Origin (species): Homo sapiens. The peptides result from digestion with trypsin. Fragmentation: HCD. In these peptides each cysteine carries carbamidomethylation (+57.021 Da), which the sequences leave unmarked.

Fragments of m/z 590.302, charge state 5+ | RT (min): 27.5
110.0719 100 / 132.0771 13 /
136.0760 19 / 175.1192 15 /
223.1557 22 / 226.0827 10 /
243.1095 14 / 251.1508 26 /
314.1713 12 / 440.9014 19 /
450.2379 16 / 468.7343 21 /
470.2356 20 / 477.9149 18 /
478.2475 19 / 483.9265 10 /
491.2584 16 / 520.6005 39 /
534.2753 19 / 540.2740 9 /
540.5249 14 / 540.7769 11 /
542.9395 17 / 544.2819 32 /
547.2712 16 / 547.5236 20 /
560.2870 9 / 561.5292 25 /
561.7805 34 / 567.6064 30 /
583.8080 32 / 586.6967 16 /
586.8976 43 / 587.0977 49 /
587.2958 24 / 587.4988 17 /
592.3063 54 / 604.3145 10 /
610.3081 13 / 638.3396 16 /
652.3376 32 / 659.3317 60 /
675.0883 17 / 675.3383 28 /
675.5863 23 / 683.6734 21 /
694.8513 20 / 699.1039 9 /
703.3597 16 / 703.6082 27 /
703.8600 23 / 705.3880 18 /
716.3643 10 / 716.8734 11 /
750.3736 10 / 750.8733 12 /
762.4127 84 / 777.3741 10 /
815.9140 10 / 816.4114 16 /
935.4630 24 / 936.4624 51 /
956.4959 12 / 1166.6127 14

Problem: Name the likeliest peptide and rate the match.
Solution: HLQQRPSGYVHQQAPTYGHGLTSTQR
Estimated probability: 99%

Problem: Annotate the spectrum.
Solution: imm H 110.07; imm Y 136.08; y1 175.12; a2 223.16; b2 251.15; y8 2+ 450.24; y9-NH3 2+ 470.24; b12 3+ 477.91; b12 3+ isotope 478.25; y4 491.26; b13 3+ 520.60; b9 2+ 534.28; y24 5+ 540.27; b14 3+ 544.28; y10 2+ 560.29; b10 2+ 583.81; parent-H2O 5+ 586.70; parent-NH3 5+ 586.90; parent-NH3 5+ isotope 587.10; parent-NH3 5+ 2nd isotope 587.30; parent-NH3 5+ 3rd isotope 587.50; y5 592.31; b16 3+ 610.31; b11 2+ 652.34; y12 2+ 659.33; b18 3+ 683.67; y13 2+ 694.85; y6 705.39; b12 2+ 716.36; y14-NH3 2+ 750.37; y14-NH3 2+ isotope 750.87; y7 762.41; b14 2+ 815.91; b14 2+ isotope 816.41; y9 956.50; b10 1166.61